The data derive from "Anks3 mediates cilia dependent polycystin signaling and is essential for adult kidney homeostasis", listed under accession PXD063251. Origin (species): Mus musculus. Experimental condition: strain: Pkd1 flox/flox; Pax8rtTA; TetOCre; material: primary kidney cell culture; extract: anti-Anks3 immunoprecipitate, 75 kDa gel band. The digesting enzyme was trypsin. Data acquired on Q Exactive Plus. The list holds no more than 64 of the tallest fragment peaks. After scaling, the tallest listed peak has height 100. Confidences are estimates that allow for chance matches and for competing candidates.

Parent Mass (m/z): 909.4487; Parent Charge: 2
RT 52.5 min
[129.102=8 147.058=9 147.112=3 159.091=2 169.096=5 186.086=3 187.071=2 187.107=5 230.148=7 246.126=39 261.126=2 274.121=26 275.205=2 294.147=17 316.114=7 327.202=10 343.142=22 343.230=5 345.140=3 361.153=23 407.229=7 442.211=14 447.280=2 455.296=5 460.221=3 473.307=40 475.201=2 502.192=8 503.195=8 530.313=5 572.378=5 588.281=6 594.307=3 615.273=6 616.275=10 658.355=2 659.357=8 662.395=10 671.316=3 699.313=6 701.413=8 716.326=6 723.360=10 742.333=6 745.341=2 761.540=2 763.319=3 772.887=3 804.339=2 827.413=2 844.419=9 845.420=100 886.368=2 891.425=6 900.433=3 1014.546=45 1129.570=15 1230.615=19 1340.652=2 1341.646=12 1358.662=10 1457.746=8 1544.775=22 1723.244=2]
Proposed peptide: C[Propionamide]VSVQTDPTDEVPTKK
Assignment confidence: more likely than not
Could also be: nothing close
Assignments:
1014.546 y9
473.307 y4
246.126 a2
274.121 b2
361.153 b3
343.142 b3-H2O
1544.775 y14
1230.615 y11
1129.570 y10
442.211 b4-H2O
1341.646 y12-NH3
1358.662 y12
327.202 internal PTK
147.058 a1
701.413 y6
129.102 y1-H2O
1457.746 y13
230.148 internal TK
588.281 b5
169.096 internal VS-H2O
455.296 y4-H2O
572.378 y5
187.107 internal VS
900.433 parent-H2O²⁺
147.112 y1
345.140 internal QTD
772.887 y14²⁺
671.316 b6-H2O
460.221 b4
1340.652 y12-H2O
275.205 y2